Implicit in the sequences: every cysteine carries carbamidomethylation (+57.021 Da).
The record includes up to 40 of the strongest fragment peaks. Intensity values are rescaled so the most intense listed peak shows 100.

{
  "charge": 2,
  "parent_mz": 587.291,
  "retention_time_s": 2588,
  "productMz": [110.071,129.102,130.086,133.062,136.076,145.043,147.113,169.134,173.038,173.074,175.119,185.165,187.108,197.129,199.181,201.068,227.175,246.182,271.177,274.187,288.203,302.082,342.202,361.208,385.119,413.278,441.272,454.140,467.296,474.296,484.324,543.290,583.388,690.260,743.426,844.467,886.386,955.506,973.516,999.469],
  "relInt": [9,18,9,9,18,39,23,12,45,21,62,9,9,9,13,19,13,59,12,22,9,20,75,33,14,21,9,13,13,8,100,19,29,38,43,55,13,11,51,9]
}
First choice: unidentified

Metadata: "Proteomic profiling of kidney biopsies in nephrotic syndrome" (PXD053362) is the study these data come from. Sample species: Homo sapiens. The sample: material: laser-microdissected kidney biopsy tissue (FFPE); clinical group: idiopathic nephrotic syndrome. Protease used: trypsin. Spectra were recorded on Orbitrap Exploris 480 using HCD fragmentation.